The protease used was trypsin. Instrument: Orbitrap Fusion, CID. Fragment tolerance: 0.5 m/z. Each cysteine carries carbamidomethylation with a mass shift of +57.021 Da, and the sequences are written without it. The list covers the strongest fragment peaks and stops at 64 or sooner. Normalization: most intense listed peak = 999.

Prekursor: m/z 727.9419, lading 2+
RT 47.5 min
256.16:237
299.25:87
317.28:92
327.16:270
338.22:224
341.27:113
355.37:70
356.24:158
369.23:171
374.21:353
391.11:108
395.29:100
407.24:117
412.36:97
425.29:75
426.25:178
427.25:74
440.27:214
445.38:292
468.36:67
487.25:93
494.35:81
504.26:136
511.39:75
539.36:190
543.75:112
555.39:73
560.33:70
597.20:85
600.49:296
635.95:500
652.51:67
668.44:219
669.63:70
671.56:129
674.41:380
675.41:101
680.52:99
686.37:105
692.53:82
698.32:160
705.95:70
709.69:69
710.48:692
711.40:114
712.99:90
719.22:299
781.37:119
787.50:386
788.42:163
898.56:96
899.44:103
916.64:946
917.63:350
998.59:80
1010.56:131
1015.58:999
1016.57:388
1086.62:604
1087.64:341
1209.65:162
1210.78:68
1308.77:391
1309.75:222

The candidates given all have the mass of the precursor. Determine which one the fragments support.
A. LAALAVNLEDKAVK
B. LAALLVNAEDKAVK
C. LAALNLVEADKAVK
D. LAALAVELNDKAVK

Candidate D.

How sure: 0.99
Explained peaks:
y3	317.28
y4	445.38
y5	560.33
y6	674.41
y7	787.50
y8	916.64
y9	1015.58
y10	1086.62
y10²⁺	543.75
y11²⁺	600.49
y12²⁺	635.95
y13²⁺	671.56
b3	256.16
b4	369.23
b5	440.27
b6	539.36
b7	668.44
b8	781.37
b10	1010.56
b12	1209.65
b13	1308.77
y3-H2O	299.25
y9-NH3	998.59
a4	341.27
a5	412.36
a6	511.39
precursor-H2O²⁺	719.22
b7+i	669.63
y6+i	675.41
y7+i	788.42
y8+i	917.63
y9+i	1016.57
y10+i	1087.64
b12+i	1210.78
b13+i	1309.75